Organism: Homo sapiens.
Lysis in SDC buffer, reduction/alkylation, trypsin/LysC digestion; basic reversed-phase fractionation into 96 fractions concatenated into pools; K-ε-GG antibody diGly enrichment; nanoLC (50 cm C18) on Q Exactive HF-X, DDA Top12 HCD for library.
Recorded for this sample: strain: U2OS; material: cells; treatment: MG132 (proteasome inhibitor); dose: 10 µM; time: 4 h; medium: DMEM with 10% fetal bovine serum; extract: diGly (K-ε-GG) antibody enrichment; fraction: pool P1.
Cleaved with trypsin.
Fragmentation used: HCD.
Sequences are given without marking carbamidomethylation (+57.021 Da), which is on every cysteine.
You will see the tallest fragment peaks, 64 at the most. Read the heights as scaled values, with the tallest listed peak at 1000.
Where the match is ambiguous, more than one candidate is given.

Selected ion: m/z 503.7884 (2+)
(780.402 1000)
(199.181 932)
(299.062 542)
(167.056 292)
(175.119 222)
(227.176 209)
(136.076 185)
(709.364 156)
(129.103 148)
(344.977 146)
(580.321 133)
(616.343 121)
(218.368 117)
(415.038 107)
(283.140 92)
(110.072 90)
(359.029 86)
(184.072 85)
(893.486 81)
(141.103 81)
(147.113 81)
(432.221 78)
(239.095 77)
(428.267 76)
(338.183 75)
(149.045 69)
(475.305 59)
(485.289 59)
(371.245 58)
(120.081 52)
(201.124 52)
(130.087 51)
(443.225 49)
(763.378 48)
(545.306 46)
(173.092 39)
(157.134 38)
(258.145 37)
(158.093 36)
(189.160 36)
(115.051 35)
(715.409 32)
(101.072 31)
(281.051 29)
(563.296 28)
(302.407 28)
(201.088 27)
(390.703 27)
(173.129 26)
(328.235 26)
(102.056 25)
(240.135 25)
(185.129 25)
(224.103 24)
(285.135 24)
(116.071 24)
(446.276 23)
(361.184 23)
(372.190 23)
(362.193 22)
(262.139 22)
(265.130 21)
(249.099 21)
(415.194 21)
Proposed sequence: LIAEK[GG]YR [99%]
Mass error: +1.5 ppm | Explained intensity: 51% | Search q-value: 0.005 | Protein: Solute carrier family 12 member 7 (SLC12A7, Q9Y666) | Protein positions: 986-992 | Taxon: Homo sapiens | Order not shown by the fragments: none
Annotation: y5 (780.402); a2 (199.181); y1 (175.119); b2 (227.176); imm Y (136.076); y4 (709.364); y3 (580.321); y6 (893.486); y2 (338.183); int(AEK[GG]) (443.225); y5-NH3 (763.378); int(AE-CO) (173.092); int(IA-CO) (157.134); y1-NH3 (158.093); y3-NH3 (563.296); int(AE) (201.088); y5++ (390.703); imm E (102.056); int(IA) (185.129); int(EK[GG]) (372.190)